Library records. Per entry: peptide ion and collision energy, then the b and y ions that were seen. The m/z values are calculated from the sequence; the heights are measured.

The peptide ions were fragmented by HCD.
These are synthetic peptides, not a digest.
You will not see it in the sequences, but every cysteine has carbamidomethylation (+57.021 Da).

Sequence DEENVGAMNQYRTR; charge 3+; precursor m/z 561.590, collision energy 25
(175.1190 12) [y1]
(245.0768 208) [b2]
(374.1194 55) [b3]
(419.2199 30) [y6++]
(484.7402 60) [y7++]
(488.1623 67) [b4]
(520.2587 76) [y8++]
(548.7695 1000) [y9++]
(587.2308 73) [b5]
(598.3036 274) [y10++]
(655.3251 450) [y11++]
(704.3015 10) [b12++]
(719.8464 601) [y12++]
(784.3677 16) [y13++]

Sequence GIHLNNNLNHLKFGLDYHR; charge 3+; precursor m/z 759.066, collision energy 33
(171.1128 105) [b2]
(175.1190 618) [y1]
(308.1717 992) [b3]
(312.1779 64) [y2]
(421.2558 107) [b4]
(475.2412 674) [y3]
(564.2889 221) [b10++]
(590.2681 73) [y4]
(620.8309 268) [b11++]
(643.3436 74) [y10++]
(703.3522 114) [y5]
(760.3737 442) [y6]
(907.4421 1000) [y7]
(927.9716 573) [y15++]
(984.5135 432) [y16++]
(990.5115 334) [b9]
(1035.5370 672) [y8]
(1148.6211 333) [y9]
(1240.6545 92) [b11]

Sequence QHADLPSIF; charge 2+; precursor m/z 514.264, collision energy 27
(166.0863 1000) [y1]
(266.1248 29) [b2]
(279.1703 140) [y2]
(331.6665 64) [b6++]
(337.1619 28) [b3]
(375.1825 72) [b7++]
(431.7245 36) [b8++]
(452.1888 34) [b4]
(463.2551 69) [y4]
(565.2729 365) [b5]
(662.3256 31) [b6]
(749.3577 493) [b7]
(862.4418 483) [b8]

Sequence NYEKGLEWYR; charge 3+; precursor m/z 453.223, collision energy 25
(169.5948 11) [y2++]
(175.1190 182) [y1]
(262.6344 160) [y3++]
(278.1135 69) [b2]
(327.1557 33) [y4++]
(338.1823 477) [y2]
(383.6978 5) [y5++]
(407.1561 18) [b3]
(417.7032 7) [b7++]
(476.2560 319) [y7++]
(510.7429 5) [b8++]
(524.2616 1000) [y3]
(540.7773 510) [y8++]
(592.2725 19) [b5]
(592.2745 19) [b9++]
(622.3090 450) [y9++]
(653.3042 366) [y4]
(705.3566 31) [b6]
(766.3882 47) [y5]
(823.4097 294) [y6]
(834.3992 23) [b7]
(951.5047 40) [y7]

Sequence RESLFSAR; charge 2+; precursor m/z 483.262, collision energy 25
(175.1190 1000) [y1]
(246.1561 47) [y2]
(286.1510 114) [b2]
(317.1714 24) [b5++]
(333.1881 38) [y3]
(360.6874 22) [b6++]
(373.1830 34) [b3]
(480.2565 106) [y4]
(593.3406 38) [y5]
(633.3355 188) [b5]
(680.3726 170) [y6]
(720.3675 171) [b6]
(791.4046 424) [b7]
(809.4152 278) [y7]

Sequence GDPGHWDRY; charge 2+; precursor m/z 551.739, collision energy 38
(173.0557 46) [b2]
(182.0812 506) [y1]
(338.1823 298) [y2]
(388.6774 583) [y5++]
(417.1881 272) [y6++]
(453.2092 239) [y3]
(465.7145 407) [y7++]
(639.2885 1000) [y4]
(776.3475 296) [y5]
(833.3689 506) [y6]
(930.4217 181) [y7]

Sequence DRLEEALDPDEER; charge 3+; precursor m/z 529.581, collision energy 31
(175.1190 68) [y1]
(272.1353 12) [b2]
(304.1616 88) [y2]
(322.1559 25) [b5++]
(323.1456 589) [y5++]
(357.6745 27) [b6++]
(380.6590 98) [y6++]
(385.2194 11) [b3]
(414.2165 8) [b7++]
(433.2041 155) [y3]
(514.2620 85) [b4]
(548.2311 216) [y4]
(643.3046 352) [b5]
(645.2839 1000) [y5]
(714.3417 741) [b6]
(760.3108 249) [y6]
(827.4258 163) [b7]
(873.3948 25) [y7]
(942.4527 284) [b8]
(944.4319 21) [y8]

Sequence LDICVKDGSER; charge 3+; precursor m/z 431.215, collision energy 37
(175.1190 318) [y1]
(229.1183 228) [b2]
(304.1616 28) [y2]
(346.1721 93) [y6++]
(391.1936 39) [y3]
(395.7063 38) [y7++]
(448.2150 1000) [y4]
(475.7216 318) [y8++]
(532.2637 59) [y9++]
(563.2420 615) [y5]
(589.7772 35) [y10++]
(691.3369 876) [y6]
(790.4053 502) [y7]
(950.4360 365) [y8]

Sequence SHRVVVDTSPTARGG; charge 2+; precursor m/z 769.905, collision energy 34
(225.0982 195) [b2]
(381.1993 171) [b3]
(657.8599 145) [y13++]
(678.4045 96) [b6]
(703.8786 203) [b13++]
(726.3893 126) [y14++]
(746.3792 1000) [y8]
(793.4315 737) [b7]
(861.4061 143) [y9]
(960.4745 134) [y10]
(981.5112 239) [b9]
(1059.5430 267) [y11]
(1158.6113 328) [y12]

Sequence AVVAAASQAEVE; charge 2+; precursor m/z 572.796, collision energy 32
(148.0604 1000) [y1]
(171.1128 332) [b2]
(247.1288 386) [y2]
(270.1812 223) [b3]
(341.2183 85) [b4]
(412.2554 163) [b5]
(483.2926 151) [b6]
(698.3832 94) [b8]
(769.4203 181) [b9]
(898.4629 132) [b10]

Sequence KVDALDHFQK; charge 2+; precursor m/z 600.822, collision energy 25
(147.1128 235) [y1]
(228.1707 243) [b2]
(275.1714 235) [y2]
(343.1976 310) [b3]
(390.2060 45) [b7++]
(414.2347 82) [b4]
(422.2398 219) [y3]
(429.7271 17) [y7++]
(463.7402 68) [b8++]
(487.2405 136) [y8++]
(527.3188 140) [b5]
(527.7695 713) [b9++]
(536.7747 541) [y9++]
(559.2987 721) [y4]
(642.3457 558) [b6]
(674.3256 290) [y5]
(779.4046 190) [b7]
(787.4097 186) [y6]
(858.4468 313) [y7]
(926.4730 254) [b8]
(973.4738 1000) [y8]
(1054.5316 237) [b9]
(1072.5422 565) [y9]